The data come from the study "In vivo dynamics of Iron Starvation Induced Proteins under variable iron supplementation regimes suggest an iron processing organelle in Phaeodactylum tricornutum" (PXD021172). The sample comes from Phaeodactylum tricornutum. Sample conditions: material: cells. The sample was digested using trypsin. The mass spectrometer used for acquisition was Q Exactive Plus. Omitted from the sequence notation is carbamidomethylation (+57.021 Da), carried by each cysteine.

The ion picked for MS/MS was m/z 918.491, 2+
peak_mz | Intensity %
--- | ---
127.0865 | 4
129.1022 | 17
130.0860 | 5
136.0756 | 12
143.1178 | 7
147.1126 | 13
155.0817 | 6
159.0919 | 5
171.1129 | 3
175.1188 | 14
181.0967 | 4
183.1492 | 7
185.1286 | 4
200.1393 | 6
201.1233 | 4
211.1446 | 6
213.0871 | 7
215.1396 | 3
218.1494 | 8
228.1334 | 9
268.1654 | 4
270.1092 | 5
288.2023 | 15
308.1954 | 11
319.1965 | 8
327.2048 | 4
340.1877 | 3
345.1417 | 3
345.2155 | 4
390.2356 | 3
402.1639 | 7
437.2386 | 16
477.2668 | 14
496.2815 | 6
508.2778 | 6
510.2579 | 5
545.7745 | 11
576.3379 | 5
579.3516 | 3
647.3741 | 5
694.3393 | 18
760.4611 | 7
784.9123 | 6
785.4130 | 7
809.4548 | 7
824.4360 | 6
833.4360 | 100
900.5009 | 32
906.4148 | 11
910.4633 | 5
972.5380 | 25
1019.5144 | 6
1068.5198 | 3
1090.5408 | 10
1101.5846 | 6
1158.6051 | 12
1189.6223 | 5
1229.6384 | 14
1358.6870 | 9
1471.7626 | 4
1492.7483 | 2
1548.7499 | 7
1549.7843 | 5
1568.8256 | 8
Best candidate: GLPPLEAGEPDLAVSATAK (99%)
Mods: none
Molecular formula: C81H134N20O28
Matched intensity: 62%
Source protein: CobW C-terminal domain-containing protein (PHATRDRAFT_42902, B7FPZ0)
Residues: 1184-1202
Protein's organism: Phaeodactylum tricornutum
Order not shown by the fragments: G1-L2, P10-D11
Fragment assignments:
y17^2: 833.4360
y10: 972.5380
y1-H2O: 129.1022
int. PPLE: 437.2386
y5: 477.2668
y13: 1229.6384
y1: 147.1126
y12: 1158.6051
int. LPP: 308.1954
y14: 1358.6870
y16: 1568.8256
y2: 218.1494
y3: 319.1965
y16^2 M+1: 785.4130
a2: 143.1178
int. PD: 213.0871
int. LP-CO: 183.1492
y8: 760.4611
int. PPLEA: 508.2778
y17-H2O^2: 824.4360
y16^2: 784.9123
int. LP: 211.1446
y2-H2O: 200.1393
y11: 1101.5846
y1-NH3: 130.0860
y7: 647.3741
b12: 1189.6223
y6: 576.3379
b3: 268.1654
y15: 1471.7626
y2-NH3: 201.1233
int. LA: 185.1286
y4: 390.2356
b2: 171.1129
int. PLE: 340.1877